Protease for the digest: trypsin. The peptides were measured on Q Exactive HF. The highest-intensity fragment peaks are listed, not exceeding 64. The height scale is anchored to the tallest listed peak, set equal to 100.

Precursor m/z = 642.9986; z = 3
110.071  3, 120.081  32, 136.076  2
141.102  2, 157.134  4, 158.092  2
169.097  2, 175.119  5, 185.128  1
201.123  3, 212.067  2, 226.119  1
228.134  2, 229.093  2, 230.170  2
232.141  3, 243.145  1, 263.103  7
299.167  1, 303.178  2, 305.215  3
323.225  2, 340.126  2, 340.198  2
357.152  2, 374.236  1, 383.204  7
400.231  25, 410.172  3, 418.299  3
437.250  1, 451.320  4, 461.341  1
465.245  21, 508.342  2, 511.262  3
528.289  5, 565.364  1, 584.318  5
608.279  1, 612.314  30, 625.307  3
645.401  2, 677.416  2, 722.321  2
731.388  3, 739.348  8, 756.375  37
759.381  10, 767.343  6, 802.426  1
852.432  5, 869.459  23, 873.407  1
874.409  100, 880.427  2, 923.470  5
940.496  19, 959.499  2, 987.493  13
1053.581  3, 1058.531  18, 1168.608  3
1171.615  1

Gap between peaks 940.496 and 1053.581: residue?
Here the gap is 113.085, a match for leucine or isoleucine (L/I) with its residue mass of 113.084.

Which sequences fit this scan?
[+304.2071]-C[+57.0215]FFDIAINNQPAGR (confidence 99%)

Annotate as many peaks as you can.
120.081 → imm F
141.102 → int PA-CO
157.134 → int IA-CO
158.092 → y1-NH3
169.097 → int PA
175.119 → y1
185.128 → int IA
226.119 → int QP
228.134 → int IN
229.093 → int NN
232.141 → y2
263.103 → int FD
303.178 → y3
305.215 → whole tag
357.152 → int NNQ
383.204 → y4-NH3
400.231 → y4
410.172 → int FFD
437.250 → a1
465.245 → b1
511.262 → y5-NH3
528.289 → y5
584.318 → a2
612.314 → b2
625.307 → y6-NH3
731.388 → a3
739.348 → y7-NH3
756.375 → y7
759.381 → b3
852.432 → y8-NH3
869.459 → y8
874.409 → b4
923.470 → y9-NH3
940.496 → y9
959.499 → a5
987.493 → b5
1053.581 → y10
1058.531 → b6
1168.608 → y11
1171.615 → b7

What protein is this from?
Peptidyl-prolyl cis-trans isomerase G (Ppig, O55035), residues 10 to 23.